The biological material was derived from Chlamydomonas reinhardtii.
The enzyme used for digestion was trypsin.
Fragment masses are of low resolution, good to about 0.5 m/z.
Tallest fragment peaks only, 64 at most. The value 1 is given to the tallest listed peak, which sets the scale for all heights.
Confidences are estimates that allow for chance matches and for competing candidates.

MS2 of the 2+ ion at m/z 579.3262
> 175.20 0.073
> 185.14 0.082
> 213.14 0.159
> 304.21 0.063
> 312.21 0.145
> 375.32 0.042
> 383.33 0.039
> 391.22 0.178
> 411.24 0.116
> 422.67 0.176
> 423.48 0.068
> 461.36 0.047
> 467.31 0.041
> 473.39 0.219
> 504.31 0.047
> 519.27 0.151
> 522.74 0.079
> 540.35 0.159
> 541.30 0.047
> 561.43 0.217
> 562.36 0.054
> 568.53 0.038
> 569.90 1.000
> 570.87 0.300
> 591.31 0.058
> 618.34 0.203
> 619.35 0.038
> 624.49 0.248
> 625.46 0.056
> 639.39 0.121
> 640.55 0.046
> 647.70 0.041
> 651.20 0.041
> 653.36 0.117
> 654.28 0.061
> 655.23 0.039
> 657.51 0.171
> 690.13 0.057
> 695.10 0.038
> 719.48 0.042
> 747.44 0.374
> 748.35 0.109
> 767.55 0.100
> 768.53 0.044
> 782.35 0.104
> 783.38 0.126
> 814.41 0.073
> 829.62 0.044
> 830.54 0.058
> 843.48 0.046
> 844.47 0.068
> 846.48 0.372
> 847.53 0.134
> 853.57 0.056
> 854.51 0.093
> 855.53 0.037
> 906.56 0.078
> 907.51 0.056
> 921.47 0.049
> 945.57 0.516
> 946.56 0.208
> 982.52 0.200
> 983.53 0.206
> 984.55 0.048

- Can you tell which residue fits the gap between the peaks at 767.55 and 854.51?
  The distance between the peaks is 86.96, which fits the residue mass of serine (S), 87.03.

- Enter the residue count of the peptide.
  10 residues long.

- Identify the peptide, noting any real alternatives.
  LVVVEVQSER
Confidence: 99%

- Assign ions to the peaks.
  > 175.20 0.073 y1
> 185.14 0.082 a2
> 213.14 0.159 b2
> 304.21 0.063 y2
> 312.21 0.145 b3
> 375.32 0.042 ?
> 383.33 0.039 a4
> 391.22 0.178 y3
> 411.24 0.116 b4
> 422.67 0.176 ?
> 423.48 0.068 ?
> 461.36 0.047 ?
> 467.31 0.041 ?
> 473.39 0.219 y8++
> 504.31 0.047 ?
> 519.27 0.151 y4
> 522.74 0.079 ?
> 540.35 0.159 b5
> 541.30 0.047 b5 isotope
> 561.43 0.217 ?
> 562.36 0.054 ?
> 568.53 0.038 ?
> 569.90 1.000 p-H2O++
> 570.87 0.300 ?
> 591.31 0.058 ?
> 618.34 0.203 y5
> 619.35 0.038 y5 isotope
> 624.49 0.248 ?
> 625.46 0.056 ?
> 639.39 0.121 b6
> 640.55 0.046 b6 isotope
> 647.70 0.041 ?
> 651.20 0.041 ?
> 653.36 0.117 ?
> 654.28 0.061 ?
> 655.23 0.039 ?
> 657.51 0.171 ?
> 690.13 0.057 ?
> 695.10 0.038 ?
> 719.48 0.042 ?
> 747.44 0.374 y6
> 748.35 0.109 y6 isotope
> 767.55 0.100 b7
> 768.53 0.044 b7 isotope
> 782.35 0.104 ?
> 783.38 0.126 ?
> 814.41 0.073 ?
> 829.62 0.044 ?
> 830.54 0.058 ?
> 843.48 0.046 ?
> 844.47 0.068 ?
> 846.48 0.372 y7
> 847.53 0.134 y7 isotope
> 853.57 0.056 ?
> 854.51 0.093 b8
> 855.53 0.037 b8 isotope
> 906.56 0.078 ?
> 907.51 0.056 ?
> 921.47 0.049 ?
> 945.57 0.516 y8
> 946.56 0.208 y8 isotope
> 982.52 0.200 ?
> 983.53 0.206 b9
> 984.55 0.048 b9 isotope

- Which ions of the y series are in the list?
  y1, y2, y3, y4, y5, y6, y7 and y8.

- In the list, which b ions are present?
  b2, b3, b4, b5, b6, b7, b8 and b9.

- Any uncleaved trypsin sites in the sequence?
  None.

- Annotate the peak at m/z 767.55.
  m/z 767.55 is labelled b7, which refers to the first 7 residues (LVVVEVQ), charge 1+.